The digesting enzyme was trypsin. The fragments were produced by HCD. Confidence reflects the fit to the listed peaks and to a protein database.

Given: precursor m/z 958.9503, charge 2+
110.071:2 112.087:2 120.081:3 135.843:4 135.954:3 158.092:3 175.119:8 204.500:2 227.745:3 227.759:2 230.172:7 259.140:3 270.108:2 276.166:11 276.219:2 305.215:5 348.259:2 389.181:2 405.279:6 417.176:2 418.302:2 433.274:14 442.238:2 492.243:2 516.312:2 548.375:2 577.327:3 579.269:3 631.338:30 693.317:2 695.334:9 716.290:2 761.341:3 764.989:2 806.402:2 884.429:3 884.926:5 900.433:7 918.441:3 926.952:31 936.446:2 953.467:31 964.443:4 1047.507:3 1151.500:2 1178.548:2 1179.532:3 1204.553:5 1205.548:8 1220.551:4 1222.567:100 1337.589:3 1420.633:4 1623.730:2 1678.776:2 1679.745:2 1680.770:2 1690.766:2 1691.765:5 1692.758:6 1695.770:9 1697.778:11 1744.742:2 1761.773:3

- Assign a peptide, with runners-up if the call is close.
  [TMTpro]-QM[Oxidation]DPGDFINSSETR (prob. 99%)

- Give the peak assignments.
  112.087 (R-NH3 immonium); 120.081 (F immonium); 158.092 (y1-NH3); 175.119 (y1); 259.140 (y2-NH3); 270.108 (int. DPG); 276.166 (y2); 305.215 (cleaved tag); 405.279 (a1); 417.176 (int. PGDF); 433.274 (b1); 492.243 (y4); 516.312 (b2-CH4SO); 579.269 (y5); 631.338 (b3-CH4SO); 693.317 (y6); 695.334 (b3); 806.402 (y7); 900.433 (b6-CH4SO); 926.952 (parent-CH4SO 2+); 936.446 (y8-NH3); 953.467 (y8); 964.443 (b6); 1047.507 (b7-CH4SO); 1204.553 (y11-H2O); 1205.548 (y11-NH3); 1222.567 (y11); 1337.589 (y12); 1420.633 (y13-CH4SO); 1623.730 (b12-H2O)

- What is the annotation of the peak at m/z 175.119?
  m/z 175.119 corresponds to y1, i.e. the last residue (R), charge 1+.